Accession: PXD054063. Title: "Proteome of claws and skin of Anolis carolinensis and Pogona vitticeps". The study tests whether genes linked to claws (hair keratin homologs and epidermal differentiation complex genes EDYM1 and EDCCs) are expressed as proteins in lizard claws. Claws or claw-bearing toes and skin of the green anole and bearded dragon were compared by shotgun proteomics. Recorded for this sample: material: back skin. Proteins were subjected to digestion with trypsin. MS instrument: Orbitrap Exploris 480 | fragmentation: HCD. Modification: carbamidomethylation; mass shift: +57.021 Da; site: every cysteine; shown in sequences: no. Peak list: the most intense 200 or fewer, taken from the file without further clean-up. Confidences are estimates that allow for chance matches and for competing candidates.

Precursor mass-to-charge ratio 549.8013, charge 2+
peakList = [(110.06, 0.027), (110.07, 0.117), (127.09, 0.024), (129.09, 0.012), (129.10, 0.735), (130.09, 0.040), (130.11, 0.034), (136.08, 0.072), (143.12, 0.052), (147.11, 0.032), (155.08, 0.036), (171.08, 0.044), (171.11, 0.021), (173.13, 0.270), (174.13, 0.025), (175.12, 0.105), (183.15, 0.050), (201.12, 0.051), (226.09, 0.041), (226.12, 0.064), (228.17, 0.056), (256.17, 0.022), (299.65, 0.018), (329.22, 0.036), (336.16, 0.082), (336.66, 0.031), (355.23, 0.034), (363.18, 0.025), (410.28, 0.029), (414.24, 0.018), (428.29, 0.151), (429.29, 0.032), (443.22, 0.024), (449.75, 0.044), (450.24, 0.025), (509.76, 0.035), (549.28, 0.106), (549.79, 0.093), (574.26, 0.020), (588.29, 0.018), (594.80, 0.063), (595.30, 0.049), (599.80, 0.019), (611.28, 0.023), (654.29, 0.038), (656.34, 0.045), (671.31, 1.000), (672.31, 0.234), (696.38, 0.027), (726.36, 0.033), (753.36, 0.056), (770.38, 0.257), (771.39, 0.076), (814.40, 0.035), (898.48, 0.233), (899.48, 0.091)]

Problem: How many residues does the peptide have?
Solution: Length: 9 residues.

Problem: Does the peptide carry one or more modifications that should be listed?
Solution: No.

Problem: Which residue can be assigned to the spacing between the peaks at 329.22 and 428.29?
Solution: The match is valine (V): gap 99.07, residue mass 99.07.

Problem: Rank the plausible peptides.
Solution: TVKVPMMHR
Probability correct: 0.99

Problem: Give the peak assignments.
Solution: H immonium 110.07, a2 173.13, a2 isotope 174.13, y1 175.12, b2 201.12, internal-VK 228.17, b3 329.22, y5^2+ 336.16, y5^2+ isotope 336.66, b4-H2O 410.28, b4 428.29, b4 isotope 429.29, y3 443.22, y7^2+ 449.75, y4 574.26, y5-NH3 654.29, y5 671.31, y5 isotope 672.31, y6-NH3 753.36, y6 770.38, y6 isotope 771.39, y7 898.48, y7 isotope 899.48

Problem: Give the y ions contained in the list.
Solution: y1, y3, y4, y5, y6 and y7.